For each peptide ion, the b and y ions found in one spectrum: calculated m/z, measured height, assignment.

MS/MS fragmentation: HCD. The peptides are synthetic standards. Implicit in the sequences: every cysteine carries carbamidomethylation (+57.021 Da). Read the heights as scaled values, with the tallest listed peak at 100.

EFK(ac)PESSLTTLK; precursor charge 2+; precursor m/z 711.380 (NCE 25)
147.113   3% y1;
361.245   1% y3;
447.224   21% b3;
462.292   1% y4;
488.271   10% y9^2;
573.324   20% y10^2;
662.408   1% y6;
749.440   4% y7;
878.483   3% y8;
975.536   100% y9;
1145.641   4% y10

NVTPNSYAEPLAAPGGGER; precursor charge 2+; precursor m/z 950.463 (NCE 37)
175.119   7% y1;
214.119   21% b2;
315.166   8% b3;
418.204   2% y4;
475.226   2% y5;
572.279   43% y6;
643.316   18% y7;
644.320   3% y13^2;
714.353   13% y8;
827.437   4% y9;
924.490   100% y10;
1053.532   20% y11;
1124.569   28% y12;
1287.633   11% y13;
1374.665   10% y14;
1488.708   4% y15;
1585.760   23% y16;
1686.808   2% y17

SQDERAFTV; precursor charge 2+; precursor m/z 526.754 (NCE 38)
118.086   22% y1;
216.098   30% b2;
219.134   37% y2;
308.638   3% b5^2;
331.125   5% b3;
344.156   3% b6^2;
366.202   1% y3;
593.341   13% y5;
616.269   22% b5;
687.306   23% b6;
722.383   50% y6;
834.374   22% b7;
837.410   100% y7;
935.422   5% b8;
965.469   2% y8

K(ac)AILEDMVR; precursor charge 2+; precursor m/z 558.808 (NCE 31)
175.119   7% y1;
242.150   57% b2;
274.187   2% y2;
355.234   44% b3;
405.228   12% y3;
468.318   2% b4;
520.255   15% y4;
649.297   37% y5;
762.381   81% y6;
875.466   100% y7;
946.503   38% y8

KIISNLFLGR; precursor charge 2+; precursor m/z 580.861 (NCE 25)
175.119   6% y1;
232.140   6% y2;
242.186   25% b2;
355.270   19% b3;
492.293   19% y4;
605.377   6% y5;
719.420   12% y6;
806.452   50% y7;
919.536   100% y8;
1032.620   38% y9

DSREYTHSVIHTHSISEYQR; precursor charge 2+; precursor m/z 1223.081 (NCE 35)
175.119   100% y1;
303.178   16% y2;
359.167   30% b3;
466.241   64% y3;
488.210   16% b4;
595.283   9% y4;
651.273   9% b5;
663.315   11% b11^2;
682.315   25% y5;
795.400   16% y6;
825.885   9% b14^2;
882.432   32% y7;
889.380   11% b7;
897.948   7% y15^2;
990.464   7% b17^2;
1019.490   23% y8;
1075.480   11% b9;
1120.538   25% y9;
1165.567   61% y19^2;
1188.564   14% b10

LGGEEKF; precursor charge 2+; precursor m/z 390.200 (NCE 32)
166.086   24% y1;
171.113   28% b2;
228.134   7% b3;
294.181   85% y2;
423.224   22% y3;
552.266   6% y4;
609.288   21% y5;
666.309   100% y6

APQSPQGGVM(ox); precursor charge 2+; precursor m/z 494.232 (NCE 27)
166.053   100% y1;
169.097   3% b2;
265.122   12% y2;
297.156   3% b3;
322.143   4% y3;
379.165   15% y4;
384.188   14% b4;
507.223   2% y5;
604.276   16% y6;
609.299   12% b6;
666.321   5% b7;
691.308   4% y7;
723.342   16% b8;
822.410   43% b9

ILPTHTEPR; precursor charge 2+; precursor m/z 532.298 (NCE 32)
175.119   2% y1;
227.175   11% b2;
272.172   27% y2;
320.164   23% y5^2;
370.688   10% y6^2;
401.214   4% y3;
419.214   100% y7^2;
475.756   13% y8^2;
502.262   11% y4;
639.321   12% y5;
740.369   8% y6;
792.425   2% b7;
837.421   64% y7;
950.505   2% y8

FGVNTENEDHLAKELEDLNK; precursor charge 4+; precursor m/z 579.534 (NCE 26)
147.113   7% y1;
205.097   61% b2;
261.156   6% y2;
304.166   17% b3;
366.200   2% y6^2;
374.240   12% y3;
418.208   8% b4;
437.242   5% y11^3;
475.584   5% y12^3;
489.267   9% y4;
494.769   4% y8^2;
519.256   3% b5;
530.288   6% y9^2;
556.613   7% y14^3;
586.830   6% y10^2;
599.627   13% y15^3;
618.309   11% y5;
633.309   49% y16^3;
647.966   2% b17^3;
648.299   4% b6;
655.359   12% y11^2;
671.324   100% y17^3;
704.347   35% y18^3;
712.873   8% y12^2;
723.354   56% y19^3;
723.675   71% b19^3;
728.347   2% b13^2;
731.393   7% y6;
777.394   7% y13^2;
792.868   2% b14^2;
834.415   38% y14^2;
860.436   6% y7;
898.937   35% y15^2;
949.461   27% y16^2;
988.531   3% y8;
1006.482   23% y17^2;
1059.568   2% y9

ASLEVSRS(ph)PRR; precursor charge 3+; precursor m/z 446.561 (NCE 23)
159.076   15% b2;
175.119   5% y1;
214.640   48% y3^2;
272.160   2% b3;
298.139   2% y4^2;
376.190   1% y5^2;
401.203   6% b4;
419.706   24% y6^2;
469.240   42% y7^2;
533.761   80% y8^2;
582.282   3% b10^2;
590.303   100% y9^2;
633.819   53% y10^2;
743.405   2% b7;
910.403   9% b8

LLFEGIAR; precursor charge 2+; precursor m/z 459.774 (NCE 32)
175.119   7% y1;
227.175   17% b2;
246.156   3% y2;
346.690   2% y6^2;
359.240   1% y3;
416.262   36% y4;
545.304   32% y5;
692.373   100% y6;
805.457   15% y7

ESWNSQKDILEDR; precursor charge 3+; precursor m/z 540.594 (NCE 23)
175.119   6% y1;
217.082   5% b2;
266.640   16% y4^2;
290.146   11% y2;
323.182   5% y5^2;
419.188   56% y3;
444.743   14% y7^2;
488.212   5% b8^2;
508.772   6% y8^2;
532.273   100% y4;
544.754   2% b9^2;
552.288   44% y9^2;
601.296   8% b10^2;
609.310   49% y10^2;
645.357   10% y5;
702.349   35% y11^2;
745.865   13% y12^2;
760.384   10% y6;
888.479   1% y7;
975.417   3% b8;
1088.501   2% b9